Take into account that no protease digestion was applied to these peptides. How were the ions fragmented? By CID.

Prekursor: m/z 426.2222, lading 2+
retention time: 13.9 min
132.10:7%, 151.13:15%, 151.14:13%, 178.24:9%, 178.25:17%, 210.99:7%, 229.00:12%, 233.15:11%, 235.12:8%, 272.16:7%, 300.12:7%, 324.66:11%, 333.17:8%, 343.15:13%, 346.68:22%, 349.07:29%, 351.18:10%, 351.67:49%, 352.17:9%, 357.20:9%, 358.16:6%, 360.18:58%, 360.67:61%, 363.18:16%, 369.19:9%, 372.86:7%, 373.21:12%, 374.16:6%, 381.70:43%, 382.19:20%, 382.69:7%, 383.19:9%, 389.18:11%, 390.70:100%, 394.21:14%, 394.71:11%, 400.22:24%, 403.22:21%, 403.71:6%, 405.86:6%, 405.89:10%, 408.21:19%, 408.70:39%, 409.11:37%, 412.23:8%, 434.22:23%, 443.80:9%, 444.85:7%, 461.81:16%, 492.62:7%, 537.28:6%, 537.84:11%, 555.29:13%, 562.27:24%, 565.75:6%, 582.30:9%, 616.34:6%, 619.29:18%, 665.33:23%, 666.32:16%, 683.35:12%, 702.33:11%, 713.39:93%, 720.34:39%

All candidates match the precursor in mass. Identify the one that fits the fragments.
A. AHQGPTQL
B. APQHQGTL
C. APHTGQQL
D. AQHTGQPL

Answer: B, APQHQGTL. The number of matched b and y ions is 4 for A, 10 for B, 5 for C and 4 for D.

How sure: 0.99
Marked peaks: y1 (132.10), y2 (233.15), y3-H2O (272.16), y6-H2O++ (333.17), b7-H2O++ (351.67), b7++ (360.67), int PQH (363.18), y7-H2O++ (381.70), y7-NH3++ (382.19), y7++ (390.70), y4-H2O (400.22), b4 (434.22), y5-H2O (537.28), y5 (555.29), b5 (562.27), b6 (619.29), y6-H2O (665.33), y6-NH3 (666.32), y6 (683.35), b7-H2O (702.33), b7 (720.34)